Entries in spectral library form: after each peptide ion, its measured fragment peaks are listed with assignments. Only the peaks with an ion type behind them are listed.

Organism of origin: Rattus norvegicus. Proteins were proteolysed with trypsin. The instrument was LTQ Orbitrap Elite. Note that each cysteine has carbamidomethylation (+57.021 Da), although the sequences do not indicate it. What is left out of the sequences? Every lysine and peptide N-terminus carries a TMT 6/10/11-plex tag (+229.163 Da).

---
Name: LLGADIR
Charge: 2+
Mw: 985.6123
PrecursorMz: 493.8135
moz: [112.0868, 158.0923, 175.1189, 230.1700, 244.0928, 270.1918, 271.1763, 288.2029, 315.2592, 343.2542, 357.1766, 428.3432, 456.3381, 513.3594, 531.2890, 556.4012, 584.3967, 644.3730, 699.4239]
height: [2, 6, 33, 25, 1, 1, 9, 100, 9, 16, 2, 2, 9, 8, 2, 2, 6, 4, 50]
ann: ["immonium R-NH3", "y1-NH3", "y1", "cleaved tag", "int(GAD)", "y2-H2O", "y2-NH3", "y2", "a1", "b1", "int(LGAD)", "a2", "b2", "b3", "y5", "a4", "b4", "y6", "b5"]
Certainty: 0.98

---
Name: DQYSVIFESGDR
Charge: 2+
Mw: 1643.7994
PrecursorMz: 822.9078
moz: [112.0875, 120.0806, 158.0925, 175.1189, 230.1700, 273.1197, 345.1972, 417.1717, 434.1988, 473.2557, 608.3257, 636.3196, 705.3420, 710.3126, 723.3502, 804.4067, 813.9036, 935.5027, 1009.4942, 1082.5758, 1172.5516, 1211.6090, 1283.5988, 1300.6194]
height: [11, 23, 17, 100, 79, 11, 64, 18, 50, 39, 20, 19, 15, 15, 47, 14, 17, 40, 30, 14, 22, 16, 12, 36]
ann: ["immonium R-NH3", "immonium F", "y1-NH3", "y1", "cleaved tag", "y2-NH3", "b1", "y4-NH3", "y4", "b2", "a3", "b3", "b4-H2O", "y6", "b4", "b5-H2O", "precursor-H2O++", "b6", "y9", "b7", "y10", "b8", "y11-NH3", "y11"]
Certainty: 0.99

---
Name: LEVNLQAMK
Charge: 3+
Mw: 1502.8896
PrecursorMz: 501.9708
moz: [101.0708, 102.0549, 104.0527, 230.1701, 315.2589, 343.2547, 376.2760, 444.3015, 472.2971, 507.3163, 553.3585, 571.3655, 578.3533, 657.4105, 685.4084, 689.3844]
height: [16, 9, 6, 38, 5, 24, 60, 17, 100, 40, 4, 41, 54, 12, 76, 11]
ann: ["immonium Q", "immonium E", "immonium M", "cleaved tag", "a1", "b1", "y1", "a2", "b2", "y2", "b3-H2O", "b3", "y3", "a4", "b4", "y4-NH3"]
Certainty: 0.99

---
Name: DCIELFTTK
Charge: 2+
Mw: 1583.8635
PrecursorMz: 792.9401
moz: [102.0545, 120.0805, 230.1701, 345.1971, 376.2762, 477.2326, 477.3233, 505.2264, 578.3714, 590.3168, 618.3135, 725.4479, 747.3551, 838.5314, 860.4387, 1007.5175]
height: [8, 16, 100, 26, 40, 16, 16, 25, 16, 21, 18, 15, 49, 13, 24, 12]
ann: ["immonium E", "immonium F", "cleaved tag", "b1", "y1", "a2", "y2", "b2", "y3", "a3", "b3", "y4", "b4", "y5", "b5", "b6"]
Certainty: 0.99

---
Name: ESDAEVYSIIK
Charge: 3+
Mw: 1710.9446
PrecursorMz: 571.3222
moz: [102.0547, 136.0756, 230.1701, 233.0922, 251.1022, 331.2179, 359.2123, 376.2757, 489.3598, 561.2712, 602.4437, 632.3088, 689.4765, 733.3552, 761.3516, 832.4235, 852.5416, 860.4203, 1023.4818, 1092.5057, 1110.5132]
height: [8, 73, 33, 5, 6, 4, 7, 72, 73, 23, 16, 24, 21, 14, 100, 8, 8, 37, 6, 15, 5]
ann: ["immonium E", "immonium Y", "cleaved tag", "int(YS-H2O)", "int(YS)", "a1", "b1", "y1", "y2", "b3", "y3", "b4", "y4", "a5", "b5", "a6", "y5", "b6", "b7", "b8-H2O", "b8"]
Certainty: 0.99

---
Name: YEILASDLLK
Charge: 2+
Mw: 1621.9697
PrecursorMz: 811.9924
moz: [230.1700, 365.2393, 376.2758, 393.2340, 489.3603, 494.2810, 522.2764, 602.4437, 607.3663, 635.3604, 717.4768, 748.4463, 802.9958, 804.5045, 819.4797, 875.5441, 988.6230, 1021.5394, 1134.6245]
height: [100, 17, 66, 28, 21, 21, 72, 46, 7, 42, 8, 39, 5, 19, 20, 25, 31, 35, 16]
ann: ["cleaved tag", "a1", "y1", "b1", "y2", "a2", "b2", "y3", "a3", "b3", "y4", "b4", "precursor-H2O++", "y5", "b5", "y6", "y7", "b7", "b8"]
Certainty: 0.99